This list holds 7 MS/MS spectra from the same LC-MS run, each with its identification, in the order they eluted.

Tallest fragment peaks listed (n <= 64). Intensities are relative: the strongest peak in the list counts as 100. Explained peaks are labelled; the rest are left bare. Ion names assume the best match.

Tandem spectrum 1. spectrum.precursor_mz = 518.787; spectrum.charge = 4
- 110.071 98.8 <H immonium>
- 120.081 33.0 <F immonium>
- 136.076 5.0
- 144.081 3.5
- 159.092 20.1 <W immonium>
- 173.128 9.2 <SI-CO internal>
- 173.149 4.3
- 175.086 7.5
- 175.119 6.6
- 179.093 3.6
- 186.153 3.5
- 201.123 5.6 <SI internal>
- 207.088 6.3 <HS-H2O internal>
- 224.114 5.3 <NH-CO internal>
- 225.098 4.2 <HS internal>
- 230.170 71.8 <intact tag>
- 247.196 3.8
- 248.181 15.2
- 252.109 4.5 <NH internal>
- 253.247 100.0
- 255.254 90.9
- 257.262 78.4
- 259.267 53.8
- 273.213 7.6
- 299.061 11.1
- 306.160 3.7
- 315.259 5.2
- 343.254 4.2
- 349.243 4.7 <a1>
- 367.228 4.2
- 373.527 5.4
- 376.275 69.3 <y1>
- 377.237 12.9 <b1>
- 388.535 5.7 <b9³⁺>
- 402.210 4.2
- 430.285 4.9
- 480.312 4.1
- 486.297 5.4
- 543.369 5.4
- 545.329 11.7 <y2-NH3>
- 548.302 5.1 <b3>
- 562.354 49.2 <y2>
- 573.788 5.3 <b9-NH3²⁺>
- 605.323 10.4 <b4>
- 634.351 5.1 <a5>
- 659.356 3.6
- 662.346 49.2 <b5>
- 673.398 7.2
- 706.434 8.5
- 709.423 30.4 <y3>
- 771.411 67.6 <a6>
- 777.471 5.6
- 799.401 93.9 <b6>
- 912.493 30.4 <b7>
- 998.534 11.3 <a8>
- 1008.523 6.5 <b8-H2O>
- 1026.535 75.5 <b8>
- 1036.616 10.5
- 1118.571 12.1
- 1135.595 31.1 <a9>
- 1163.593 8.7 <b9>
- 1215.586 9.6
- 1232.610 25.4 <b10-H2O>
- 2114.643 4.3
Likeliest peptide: [+229.1629]-FNGGGHINHSIFWK[+229.1629] (very high)
PTMs: a TMT 6/10/11-plex tag on the N-terminus and a TMT 6/10/11-plex tag on K14
Calculated monoisotopic mass: 2071.1158 Da
Explained intensity: 63%
Neutral mass: 2071.119 Da
Order taken from the database: N2-G3, S10-I11

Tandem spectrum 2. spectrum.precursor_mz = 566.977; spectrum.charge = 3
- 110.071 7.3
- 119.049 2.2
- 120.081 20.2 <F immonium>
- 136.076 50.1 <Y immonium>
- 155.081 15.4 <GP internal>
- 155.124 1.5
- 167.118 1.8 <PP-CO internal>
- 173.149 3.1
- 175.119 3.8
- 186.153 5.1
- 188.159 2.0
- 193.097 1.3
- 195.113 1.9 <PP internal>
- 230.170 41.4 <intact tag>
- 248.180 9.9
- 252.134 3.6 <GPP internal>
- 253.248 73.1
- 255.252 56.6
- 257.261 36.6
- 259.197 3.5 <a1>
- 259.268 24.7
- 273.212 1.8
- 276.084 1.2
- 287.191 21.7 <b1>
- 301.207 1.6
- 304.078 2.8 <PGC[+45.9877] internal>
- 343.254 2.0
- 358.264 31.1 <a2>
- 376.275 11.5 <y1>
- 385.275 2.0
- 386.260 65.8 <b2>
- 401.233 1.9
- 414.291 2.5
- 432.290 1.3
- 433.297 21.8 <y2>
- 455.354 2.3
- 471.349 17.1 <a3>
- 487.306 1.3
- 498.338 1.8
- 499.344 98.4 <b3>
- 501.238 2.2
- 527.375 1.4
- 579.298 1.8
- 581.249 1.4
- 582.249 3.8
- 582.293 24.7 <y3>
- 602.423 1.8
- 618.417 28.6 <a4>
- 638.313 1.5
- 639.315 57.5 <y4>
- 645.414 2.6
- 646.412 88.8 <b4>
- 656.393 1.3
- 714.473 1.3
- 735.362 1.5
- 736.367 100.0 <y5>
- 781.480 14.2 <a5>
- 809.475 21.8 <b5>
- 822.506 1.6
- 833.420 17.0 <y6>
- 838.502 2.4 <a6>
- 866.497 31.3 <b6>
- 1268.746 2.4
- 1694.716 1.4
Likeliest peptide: [+229.1629]-GVLFYGPPGC[+45.9877]GK[+229.1629] (high)
Neutral mass: 1697.909 Da

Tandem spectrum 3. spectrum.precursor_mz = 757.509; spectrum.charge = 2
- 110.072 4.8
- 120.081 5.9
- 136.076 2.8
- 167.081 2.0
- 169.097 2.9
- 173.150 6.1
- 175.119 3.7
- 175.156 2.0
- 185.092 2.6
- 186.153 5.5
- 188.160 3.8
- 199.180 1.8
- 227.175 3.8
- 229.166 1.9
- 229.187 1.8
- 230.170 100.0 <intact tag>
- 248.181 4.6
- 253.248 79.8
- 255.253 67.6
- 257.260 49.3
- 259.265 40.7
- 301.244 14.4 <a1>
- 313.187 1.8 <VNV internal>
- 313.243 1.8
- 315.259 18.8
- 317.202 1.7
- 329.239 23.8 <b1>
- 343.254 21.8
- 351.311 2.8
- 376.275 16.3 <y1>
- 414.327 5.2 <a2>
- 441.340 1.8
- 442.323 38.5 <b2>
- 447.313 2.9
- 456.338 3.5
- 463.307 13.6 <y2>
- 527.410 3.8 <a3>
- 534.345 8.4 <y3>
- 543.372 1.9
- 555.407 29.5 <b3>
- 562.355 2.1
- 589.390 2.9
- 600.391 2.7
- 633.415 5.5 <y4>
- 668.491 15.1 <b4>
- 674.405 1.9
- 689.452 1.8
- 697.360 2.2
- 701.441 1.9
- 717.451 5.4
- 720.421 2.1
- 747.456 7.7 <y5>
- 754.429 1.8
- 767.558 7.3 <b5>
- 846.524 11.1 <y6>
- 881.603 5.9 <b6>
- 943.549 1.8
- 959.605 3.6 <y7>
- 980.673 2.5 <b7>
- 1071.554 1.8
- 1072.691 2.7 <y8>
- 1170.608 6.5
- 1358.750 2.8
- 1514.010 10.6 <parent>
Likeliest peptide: [+229.1629]-VLLIVNVASK[+229.1629] (very high)
PTMs: a TMT 6/10/11-plex tag on the N-terminus and a TMT 6/10/11-plex tag on K10
Calculated monoisotopic mass: 1513.0009 Da
Explained intensity: 46%
Neutral mass: 1513.003 Da
Order taken from the database: none

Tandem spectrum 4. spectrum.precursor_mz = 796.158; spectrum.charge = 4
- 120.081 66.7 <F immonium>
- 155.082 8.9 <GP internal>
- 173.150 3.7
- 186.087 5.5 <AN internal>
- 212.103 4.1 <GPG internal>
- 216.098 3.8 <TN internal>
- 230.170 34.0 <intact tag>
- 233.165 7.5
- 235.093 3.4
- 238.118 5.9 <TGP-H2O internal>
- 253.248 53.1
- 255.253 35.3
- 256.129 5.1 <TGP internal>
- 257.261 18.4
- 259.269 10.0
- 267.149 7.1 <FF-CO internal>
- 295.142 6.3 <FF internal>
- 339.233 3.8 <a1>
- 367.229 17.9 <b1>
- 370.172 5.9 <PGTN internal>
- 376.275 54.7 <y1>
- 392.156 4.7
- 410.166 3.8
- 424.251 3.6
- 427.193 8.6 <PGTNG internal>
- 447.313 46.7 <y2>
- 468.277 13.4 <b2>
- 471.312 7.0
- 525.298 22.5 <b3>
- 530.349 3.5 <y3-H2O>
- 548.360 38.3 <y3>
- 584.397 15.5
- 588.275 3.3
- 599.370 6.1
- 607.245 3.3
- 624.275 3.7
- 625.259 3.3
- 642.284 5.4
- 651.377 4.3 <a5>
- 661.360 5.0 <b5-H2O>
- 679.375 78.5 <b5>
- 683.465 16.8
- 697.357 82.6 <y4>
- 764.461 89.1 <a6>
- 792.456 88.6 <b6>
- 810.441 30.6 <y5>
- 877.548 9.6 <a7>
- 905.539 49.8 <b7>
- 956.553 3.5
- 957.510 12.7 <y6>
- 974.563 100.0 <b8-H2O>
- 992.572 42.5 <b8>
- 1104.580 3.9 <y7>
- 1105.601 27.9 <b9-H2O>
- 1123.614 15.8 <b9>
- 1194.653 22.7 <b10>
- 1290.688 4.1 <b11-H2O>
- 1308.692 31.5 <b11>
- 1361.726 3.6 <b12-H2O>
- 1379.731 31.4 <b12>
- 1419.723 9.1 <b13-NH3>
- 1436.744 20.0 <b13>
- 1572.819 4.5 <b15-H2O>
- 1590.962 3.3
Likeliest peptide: [+229.1629]-HTGPGILSMANAGPGTNGSQFFIC[+45.9877]TAK[+229.1629] (high)
Neutral mass: 3180.603 Da

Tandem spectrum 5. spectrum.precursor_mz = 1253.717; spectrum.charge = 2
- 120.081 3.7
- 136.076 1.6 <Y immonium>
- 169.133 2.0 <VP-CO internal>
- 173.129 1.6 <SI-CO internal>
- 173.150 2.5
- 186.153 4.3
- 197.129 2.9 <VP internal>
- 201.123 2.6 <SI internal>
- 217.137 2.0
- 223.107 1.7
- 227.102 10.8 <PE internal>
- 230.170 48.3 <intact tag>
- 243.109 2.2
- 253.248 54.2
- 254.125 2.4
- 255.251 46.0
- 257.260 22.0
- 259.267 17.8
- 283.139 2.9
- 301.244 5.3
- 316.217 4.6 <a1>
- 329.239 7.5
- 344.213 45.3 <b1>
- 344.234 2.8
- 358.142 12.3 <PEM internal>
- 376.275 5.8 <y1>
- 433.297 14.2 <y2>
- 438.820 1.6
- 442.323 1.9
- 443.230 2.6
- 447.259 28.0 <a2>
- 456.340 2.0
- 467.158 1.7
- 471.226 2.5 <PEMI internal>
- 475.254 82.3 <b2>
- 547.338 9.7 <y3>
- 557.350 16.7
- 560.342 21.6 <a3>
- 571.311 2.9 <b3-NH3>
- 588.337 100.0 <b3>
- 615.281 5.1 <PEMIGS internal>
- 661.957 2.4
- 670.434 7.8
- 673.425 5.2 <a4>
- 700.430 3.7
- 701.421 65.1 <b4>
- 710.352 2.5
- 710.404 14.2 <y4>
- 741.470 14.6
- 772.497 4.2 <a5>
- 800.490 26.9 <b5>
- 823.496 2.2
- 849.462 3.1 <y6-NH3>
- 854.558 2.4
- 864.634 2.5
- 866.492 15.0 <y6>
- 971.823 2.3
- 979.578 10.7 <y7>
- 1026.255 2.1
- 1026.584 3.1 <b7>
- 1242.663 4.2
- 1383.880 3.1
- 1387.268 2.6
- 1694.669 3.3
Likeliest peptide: [+229.1629]-NMIIVPEMIGSIIGVYNGK[+229.1629] (very high)
PTMs: a TMT 6/10/11-plex tag on the N-terminus and a TMT 6/10/11-plex tag on K19
Calculated monoisotopic mass: 2505.4105 Da
Explained intensity: 68%
Neutral mass: 2505.419 Da
Order taken from the database: P6-E7, M8-I12, G14-V15

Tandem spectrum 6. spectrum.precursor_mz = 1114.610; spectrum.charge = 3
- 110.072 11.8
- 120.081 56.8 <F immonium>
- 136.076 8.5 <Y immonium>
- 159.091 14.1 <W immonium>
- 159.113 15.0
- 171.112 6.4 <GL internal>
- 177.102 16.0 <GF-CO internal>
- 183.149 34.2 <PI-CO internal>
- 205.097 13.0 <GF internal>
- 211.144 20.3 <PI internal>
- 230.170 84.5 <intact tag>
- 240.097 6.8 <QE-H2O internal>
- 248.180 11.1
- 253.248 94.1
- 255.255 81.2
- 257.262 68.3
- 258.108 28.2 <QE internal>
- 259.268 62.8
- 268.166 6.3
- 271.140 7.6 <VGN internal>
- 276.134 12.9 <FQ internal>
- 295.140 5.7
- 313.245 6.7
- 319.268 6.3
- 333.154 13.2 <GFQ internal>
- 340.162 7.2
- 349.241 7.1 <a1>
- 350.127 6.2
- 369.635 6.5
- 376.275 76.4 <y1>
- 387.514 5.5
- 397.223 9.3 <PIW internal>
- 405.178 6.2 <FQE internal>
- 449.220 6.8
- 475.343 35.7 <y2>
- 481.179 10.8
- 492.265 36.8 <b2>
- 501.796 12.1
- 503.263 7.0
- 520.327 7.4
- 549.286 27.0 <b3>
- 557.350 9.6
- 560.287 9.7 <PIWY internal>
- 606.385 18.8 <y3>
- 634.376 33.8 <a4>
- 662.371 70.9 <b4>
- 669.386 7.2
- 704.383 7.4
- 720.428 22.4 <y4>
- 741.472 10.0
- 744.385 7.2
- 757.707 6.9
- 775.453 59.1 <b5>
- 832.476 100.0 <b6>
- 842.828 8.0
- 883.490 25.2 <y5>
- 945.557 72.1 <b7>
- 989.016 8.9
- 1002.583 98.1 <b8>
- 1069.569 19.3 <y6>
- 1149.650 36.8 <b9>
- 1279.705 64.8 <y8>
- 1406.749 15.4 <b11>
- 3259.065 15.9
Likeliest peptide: [+229.1629]-FDGLLGLGFQEISVGNSVPIWYNMVK[+229.1629] (very high)
PTMs: a TMT 6/10/11-plex tag on the N-terminus and a TMT 6/10/11-plex tag on K26
Calculated monoisotopic mass: 3340.7936 Da
Explained intensity: 69%
Neutral mass: 3340.808 Da
Order taken from the database: F1-D2, Q10-E11, I12-V18, P19-I20

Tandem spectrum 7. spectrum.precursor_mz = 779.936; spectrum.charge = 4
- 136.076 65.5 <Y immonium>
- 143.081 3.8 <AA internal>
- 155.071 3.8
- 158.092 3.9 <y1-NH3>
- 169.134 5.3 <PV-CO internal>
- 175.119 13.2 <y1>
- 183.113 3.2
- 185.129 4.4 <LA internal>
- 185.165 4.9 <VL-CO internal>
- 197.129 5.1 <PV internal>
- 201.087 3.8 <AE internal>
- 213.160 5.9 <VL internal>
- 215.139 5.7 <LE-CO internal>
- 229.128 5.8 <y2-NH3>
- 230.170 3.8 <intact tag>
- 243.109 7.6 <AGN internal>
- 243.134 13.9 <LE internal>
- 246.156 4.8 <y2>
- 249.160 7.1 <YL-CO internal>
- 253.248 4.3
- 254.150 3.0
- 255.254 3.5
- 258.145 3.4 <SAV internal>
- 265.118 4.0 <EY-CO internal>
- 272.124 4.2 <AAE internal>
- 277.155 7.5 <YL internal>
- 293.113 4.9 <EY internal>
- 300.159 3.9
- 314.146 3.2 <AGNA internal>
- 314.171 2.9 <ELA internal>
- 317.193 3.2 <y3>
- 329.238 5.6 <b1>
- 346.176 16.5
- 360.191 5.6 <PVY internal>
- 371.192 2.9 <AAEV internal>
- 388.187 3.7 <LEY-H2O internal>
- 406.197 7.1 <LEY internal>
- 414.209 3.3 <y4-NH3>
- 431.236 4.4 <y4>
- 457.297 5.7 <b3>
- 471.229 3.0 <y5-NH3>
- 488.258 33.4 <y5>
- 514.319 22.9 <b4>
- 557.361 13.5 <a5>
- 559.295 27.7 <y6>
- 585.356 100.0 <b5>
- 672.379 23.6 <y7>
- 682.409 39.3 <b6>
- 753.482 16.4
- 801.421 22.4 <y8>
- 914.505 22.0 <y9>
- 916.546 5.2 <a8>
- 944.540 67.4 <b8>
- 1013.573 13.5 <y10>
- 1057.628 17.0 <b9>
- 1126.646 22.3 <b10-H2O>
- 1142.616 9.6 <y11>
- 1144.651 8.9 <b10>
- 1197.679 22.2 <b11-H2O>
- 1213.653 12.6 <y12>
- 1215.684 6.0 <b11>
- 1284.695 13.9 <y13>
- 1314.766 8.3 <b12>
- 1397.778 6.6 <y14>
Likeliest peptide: [+229.1629]-VGAGAPVYLSAVLEYLAAEVLELAGNAAR (very high)
PTMs: a TMT 6/10/11-plex tag on the N-terminus
Calculated monoisotopic mass: 3115.7120 Da
Explained intensity: 93%
Neutral mass: 3115.715 Da
Order taken from the database: G2-A3, V7-Y8, L13-Y15

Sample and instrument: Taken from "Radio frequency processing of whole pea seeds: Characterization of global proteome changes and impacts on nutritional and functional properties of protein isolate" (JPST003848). This one is from Lathyrus oleraceus subsp. oleraceus. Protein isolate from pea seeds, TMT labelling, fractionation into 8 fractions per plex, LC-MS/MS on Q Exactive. Sample details: material: seed protein isolate. The proteins underwent trypsin digestion. What were the spectra measured on? Q Exactive.